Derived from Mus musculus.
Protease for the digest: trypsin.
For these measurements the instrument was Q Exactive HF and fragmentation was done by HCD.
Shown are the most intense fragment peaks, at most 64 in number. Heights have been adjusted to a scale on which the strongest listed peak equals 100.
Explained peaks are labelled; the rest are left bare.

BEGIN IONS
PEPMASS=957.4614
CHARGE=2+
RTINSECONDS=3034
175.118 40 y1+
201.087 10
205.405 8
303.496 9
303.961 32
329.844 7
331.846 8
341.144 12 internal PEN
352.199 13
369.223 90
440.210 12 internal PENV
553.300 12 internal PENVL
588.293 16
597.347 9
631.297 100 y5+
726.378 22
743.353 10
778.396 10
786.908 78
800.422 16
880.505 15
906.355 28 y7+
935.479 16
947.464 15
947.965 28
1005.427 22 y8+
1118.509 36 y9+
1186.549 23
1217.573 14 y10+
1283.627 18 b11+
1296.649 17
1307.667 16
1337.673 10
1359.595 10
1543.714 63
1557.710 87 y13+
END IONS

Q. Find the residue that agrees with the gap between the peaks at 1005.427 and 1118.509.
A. Taking the difference yields 113.082, in agreement with leucine or isoleucine (L/I), residue mass 113.084.

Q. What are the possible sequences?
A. DLKPENVLVC[Carbamidomethyl]DPAC[Carbamidomethyl]QR
Match probability: 99%
Could also be: none

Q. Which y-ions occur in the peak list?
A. y1, y5, y7, y8, y9, y10 and y13.